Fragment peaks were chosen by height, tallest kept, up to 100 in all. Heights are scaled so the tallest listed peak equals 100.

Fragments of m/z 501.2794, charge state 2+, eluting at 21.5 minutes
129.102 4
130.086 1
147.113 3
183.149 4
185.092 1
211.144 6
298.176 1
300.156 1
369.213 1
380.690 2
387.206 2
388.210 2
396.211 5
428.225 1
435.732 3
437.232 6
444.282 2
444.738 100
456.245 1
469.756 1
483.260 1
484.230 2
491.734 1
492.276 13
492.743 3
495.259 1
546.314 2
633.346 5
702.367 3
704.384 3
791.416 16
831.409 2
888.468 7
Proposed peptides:
1. IPSASGWRK 0.99
Chemical formula: C45H72N14O12
Precursor mass error: -1.2 ppm
Order not shown by the fragments: G6-R8
Annotation:
444.738,y8^2
791.416,y7
492.276,parent-18^2
888.468,y8
211.144,b2
396.211,y7^2
633.346,y5
129.102,y1-18
183.149,a2
704.384,y6
147.113,y1
435.732,y8-18^2
546.314,y4
387.206,y7-18^2
298.176,b3
369.213,b4
428.225,b8^2
185.092,internal-PS
130.086,y1-17
456.245,b5
495.259,b6-18

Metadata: Conditions of this sample: run type: standard. Which fragmentation method? HCD. Source: synthetic peptides.